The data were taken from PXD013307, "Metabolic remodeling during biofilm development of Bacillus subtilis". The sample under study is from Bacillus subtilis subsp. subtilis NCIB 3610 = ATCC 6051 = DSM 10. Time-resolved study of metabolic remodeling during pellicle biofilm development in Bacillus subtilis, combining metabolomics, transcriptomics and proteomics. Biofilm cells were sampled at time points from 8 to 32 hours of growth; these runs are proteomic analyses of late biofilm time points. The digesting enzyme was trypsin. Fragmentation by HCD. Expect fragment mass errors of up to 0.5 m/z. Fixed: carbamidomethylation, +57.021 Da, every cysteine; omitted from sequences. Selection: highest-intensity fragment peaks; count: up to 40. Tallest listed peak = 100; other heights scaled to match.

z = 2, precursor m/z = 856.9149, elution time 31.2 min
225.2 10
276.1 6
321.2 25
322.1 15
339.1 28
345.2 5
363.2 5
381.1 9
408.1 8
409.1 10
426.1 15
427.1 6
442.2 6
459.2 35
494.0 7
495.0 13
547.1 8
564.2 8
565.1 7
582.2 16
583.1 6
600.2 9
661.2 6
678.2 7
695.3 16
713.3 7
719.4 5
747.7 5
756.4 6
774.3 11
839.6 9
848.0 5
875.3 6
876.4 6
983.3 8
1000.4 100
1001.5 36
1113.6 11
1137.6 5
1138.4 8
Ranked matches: {"SNHSSSIPELSDNGIR": "99%"}
Mods: none; Chemical formula: C69H113N23O28; Monoisotopic mass: 1711.8125 Da; Intensity explained: 67%; Bonds covered: 8 of 15; From protein: Uncharacterized carboxylesterase nap (nap, P96688); Protein positions: 2-17; Organism: Bacillus subtilis; Stretches of unproven order: S1-H3, P8-E9, S11-D12, G14-R16
Identified fragments:
- y(9), 1000.4
- y(9) 13C, 1001.5
- y(4), 459.2
- b(3), 339.1
- b(7)-H2O, 695.3
- b(6)-H2O, 582.2
- b(4), 426.1
- b(5)-H2O, 495.0
- y(10), 1113.6
- y(7), 774.3
- b(4)-NH3, 409.1
- b(6), 600.2
- b(4)-H2O, 408.1
- b(7), 713.3
- y(4)-NH3, 442.2
- b(4) 13C, 427.1
- y(6), 661.2
- precursor-H2O^2+, 848.0
- y(3), 345.2